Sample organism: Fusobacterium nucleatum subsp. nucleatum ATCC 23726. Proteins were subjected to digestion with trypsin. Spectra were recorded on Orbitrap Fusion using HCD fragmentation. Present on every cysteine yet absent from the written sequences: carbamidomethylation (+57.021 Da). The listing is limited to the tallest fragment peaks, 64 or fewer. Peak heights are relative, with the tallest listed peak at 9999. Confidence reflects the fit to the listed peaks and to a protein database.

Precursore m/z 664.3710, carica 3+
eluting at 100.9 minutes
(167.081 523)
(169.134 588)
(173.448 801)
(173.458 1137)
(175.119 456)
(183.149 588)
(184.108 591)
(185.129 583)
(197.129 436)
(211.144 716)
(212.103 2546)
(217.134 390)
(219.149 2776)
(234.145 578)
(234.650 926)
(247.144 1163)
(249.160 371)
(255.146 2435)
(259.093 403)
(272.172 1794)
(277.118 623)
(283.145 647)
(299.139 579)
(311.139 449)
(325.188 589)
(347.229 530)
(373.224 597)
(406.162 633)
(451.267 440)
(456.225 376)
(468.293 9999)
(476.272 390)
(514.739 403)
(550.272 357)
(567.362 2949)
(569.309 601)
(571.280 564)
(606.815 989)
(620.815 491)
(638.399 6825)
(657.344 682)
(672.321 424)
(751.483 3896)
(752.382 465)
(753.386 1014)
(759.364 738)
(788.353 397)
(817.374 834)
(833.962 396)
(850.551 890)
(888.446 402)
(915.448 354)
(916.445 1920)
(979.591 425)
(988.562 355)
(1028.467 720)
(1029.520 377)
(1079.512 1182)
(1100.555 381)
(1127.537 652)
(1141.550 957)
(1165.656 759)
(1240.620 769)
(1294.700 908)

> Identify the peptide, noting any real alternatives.
1. IPNPFKEGEEVIAVPVPR	99%

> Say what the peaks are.
* 468.29 = y4
* 638.40 = y6
* 751.48 = y7
* 567.36 = y5
* 212.10 = PN internal
* 255.15 = y2-NH3
* 272.17 = y2
* 1141.55 = b10
* 234.65 = y4(2+)
* 1294.70 = y12
* 850.55 = y8
* 1240.62 = b11
* 1165.66 = y11
* 211.14 = b2
* 569.31 = b5
* 373.22 = PFK internal
* 184.11 = PN-CO internal
* 325.19 = b3
* 169.13 = VP-CO internal
* 183.15 = a2
* 185.13 = IA internal
* 571.28 = b10(2+)
* 620.82 = b11(2+)
* 175.12 = y1
* 451.27 = y4-NH3
* 197.13 = VP internal
* 979.59 = y9
* 259.09 = EE internal
* 833.96 = y15(2+)
* 456.23 = PNPF internal
Another precursor seems to contribute: VFYYFEELSK/2 at m/z 662.83, with y2 234.15, b2 247.14, y3 347.23, y4 476.27, y6 752.38, y7 915.45